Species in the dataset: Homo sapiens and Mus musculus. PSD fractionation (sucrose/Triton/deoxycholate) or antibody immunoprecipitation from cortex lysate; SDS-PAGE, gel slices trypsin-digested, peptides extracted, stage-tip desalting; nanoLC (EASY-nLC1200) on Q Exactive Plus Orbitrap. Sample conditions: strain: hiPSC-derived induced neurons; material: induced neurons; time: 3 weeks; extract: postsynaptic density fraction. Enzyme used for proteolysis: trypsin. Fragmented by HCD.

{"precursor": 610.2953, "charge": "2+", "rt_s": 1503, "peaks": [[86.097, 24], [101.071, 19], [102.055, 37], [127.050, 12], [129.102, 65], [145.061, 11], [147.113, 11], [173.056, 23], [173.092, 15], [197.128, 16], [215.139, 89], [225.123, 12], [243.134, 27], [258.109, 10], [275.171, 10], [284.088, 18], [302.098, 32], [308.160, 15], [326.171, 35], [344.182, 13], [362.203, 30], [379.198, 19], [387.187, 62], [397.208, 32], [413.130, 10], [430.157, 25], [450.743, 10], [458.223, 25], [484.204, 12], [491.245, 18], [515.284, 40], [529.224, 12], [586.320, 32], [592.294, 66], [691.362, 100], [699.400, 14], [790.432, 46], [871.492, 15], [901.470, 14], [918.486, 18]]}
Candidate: N[+0.9840]GEQVVTESQK (0.98)
PTMs: deamidation on N1 | Molecular formula: C49H82N14O22 | Share of listed intensity explained: 53% | Cleavages seen: 9 of 10 | Protein: Isoform 2 of Peripherin (PRPH, P41219-2) | Location: 447-457 | Species: Homo sapiens | Stretches of unproven order: N1-G2
Ion assignments: 101.071 immonium Q | 102.055 immonium E | 129.102 y1-H2O | 145.061 a2 | 147.113 y1 | 173.056 b2 | 258.109 int(EQ) | 275.171 y2 | 284.088 b3-H2O | 302.098 b3 | 362.203 y3 | 413.130 b4-NH3 | 430.157 b4 | 450.743 y8-H2O²⁺ | 491.245 y4 | 529.224 b5 | 592.294 y5 | 691.362 y6 | 790.432 y7 | 901.470 y8-NH3 | 918.486 y8